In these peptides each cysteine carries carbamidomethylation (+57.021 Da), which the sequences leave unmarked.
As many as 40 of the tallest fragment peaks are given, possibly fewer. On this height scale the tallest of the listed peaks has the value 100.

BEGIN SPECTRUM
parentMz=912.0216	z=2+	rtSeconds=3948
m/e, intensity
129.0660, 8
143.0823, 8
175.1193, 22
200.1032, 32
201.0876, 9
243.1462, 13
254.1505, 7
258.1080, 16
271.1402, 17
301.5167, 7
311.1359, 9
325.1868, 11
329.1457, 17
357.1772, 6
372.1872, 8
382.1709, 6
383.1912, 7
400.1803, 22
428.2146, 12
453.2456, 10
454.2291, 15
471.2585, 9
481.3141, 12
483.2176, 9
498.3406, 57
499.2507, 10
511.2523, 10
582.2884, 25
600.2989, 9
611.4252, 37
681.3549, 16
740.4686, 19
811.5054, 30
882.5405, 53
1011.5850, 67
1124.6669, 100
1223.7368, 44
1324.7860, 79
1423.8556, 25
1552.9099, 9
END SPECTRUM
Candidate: AAGAEVTVLEAAELPLLR 0.99
Elemental formula: C81H139N21O26
Monoisotopic mass: 1822.0200 Da
Precursor error: +4.7 ppm
Intensity explained: 89%
Bonds covered: 14 of 17
Measured neutral mass: 1822.029 Da
Residues the ladder does not order: P15-L17
Peak labels: 129.07 (internal AG); 143.08 (b2); 175.12 (y1); 200.10 (b3); 201.09 (internal AE); 243.15 (a4); 258.11 (internal GAE); 271.14 (b4); 329.15 (internal AGAE); 357.18 (internal GAEV); 372.19 (a5); 382.17 (b5-H2O); 400.18 (b5); 471.26 (a6); 481.31 (y4-NH3); 498.34 (y4); 499.25 (b6); 582.29 (b7-H2O); 600.30 (b7); 611.43 (y5); 681.35 (b8-H2O); 740.47 (y6); 811.51 (y7); 882.54 (y8); 1011.59 (y9); 1124.67 (y10); 1223.74 (y11); 1324.79 (y12); 1423.86 (y13); 1552.91 (y14)

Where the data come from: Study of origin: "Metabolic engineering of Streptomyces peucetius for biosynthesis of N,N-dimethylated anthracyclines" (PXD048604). Source species: Streptomyces peucetius subsp. caesius. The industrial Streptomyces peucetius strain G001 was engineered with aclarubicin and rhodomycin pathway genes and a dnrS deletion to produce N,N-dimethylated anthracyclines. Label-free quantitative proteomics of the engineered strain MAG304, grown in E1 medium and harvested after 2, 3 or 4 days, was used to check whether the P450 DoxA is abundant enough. Protease: trypsin. Measured on Q Exactive HF (HCD).